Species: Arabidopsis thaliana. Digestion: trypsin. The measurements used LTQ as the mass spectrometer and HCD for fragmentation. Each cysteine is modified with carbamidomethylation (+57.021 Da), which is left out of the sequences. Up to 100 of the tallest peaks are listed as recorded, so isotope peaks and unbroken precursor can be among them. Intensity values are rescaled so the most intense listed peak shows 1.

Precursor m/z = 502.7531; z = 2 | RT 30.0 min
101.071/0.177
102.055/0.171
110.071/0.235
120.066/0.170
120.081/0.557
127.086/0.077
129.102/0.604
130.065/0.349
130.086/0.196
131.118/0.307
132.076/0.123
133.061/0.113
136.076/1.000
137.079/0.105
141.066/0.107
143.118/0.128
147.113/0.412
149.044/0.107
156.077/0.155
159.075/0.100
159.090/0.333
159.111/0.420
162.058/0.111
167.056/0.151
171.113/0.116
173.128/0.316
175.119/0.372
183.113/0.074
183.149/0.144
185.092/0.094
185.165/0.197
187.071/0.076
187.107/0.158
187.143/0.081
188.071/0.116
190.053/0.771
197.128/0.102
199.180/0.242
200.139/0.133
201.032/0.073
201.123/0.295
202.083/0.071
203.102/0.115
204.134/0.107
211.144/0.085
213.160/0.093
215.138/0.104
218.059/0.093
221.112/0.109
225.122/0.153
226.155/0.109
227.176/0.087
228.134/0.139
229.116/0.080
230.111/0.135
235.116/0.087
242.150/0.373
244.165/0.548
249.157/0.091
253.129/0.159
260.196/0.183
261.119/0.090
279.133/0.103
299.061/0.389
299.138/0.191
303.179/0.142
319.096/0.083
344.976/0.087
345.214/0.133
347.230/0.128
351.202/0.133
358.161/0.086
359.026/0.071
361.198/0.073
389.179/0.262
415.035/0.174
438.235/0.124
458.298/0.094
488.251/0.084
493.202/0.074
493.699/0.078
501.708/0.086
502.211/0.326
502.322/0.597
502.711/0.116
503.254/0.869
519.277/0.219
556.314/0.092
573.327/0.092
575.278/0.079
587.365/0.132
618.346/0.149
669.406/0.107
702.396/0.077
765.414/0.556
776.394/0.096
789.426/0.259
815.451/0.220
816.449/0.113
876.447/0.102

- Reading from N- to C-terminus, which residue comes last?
  K = lysine.

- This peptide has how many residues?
  Its length is 8 residues.

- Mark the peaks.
  147.113 is y1 +K, 244.165 is y2 +P, 345.214 is y3 +T, 458.298 is y4 +L, 573.327 is y5 +D, 815.451 is y7 +EL, 190.053 is b1 +[Acetyl]-M[Oxidation], 319.096 is b2 +E, 129.102 is y1-H2O, 130.086 is y1-NH3, 226.155 is y2-H2O, 162.058 is a1, 102.055 is imm. E, 816.449 is y7 M+1

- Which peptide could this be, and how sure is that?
  [Acetyl]-M[Oxidation]ELDLTPK
Confidence in the match: 99%
Other possibilities: -

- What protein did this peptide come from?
  (thale cress) hypothetical protein (AT9943_LOCUS613, A0A7G2DV64), residues 1 to 8 (other genes whose proteins hold it: 3).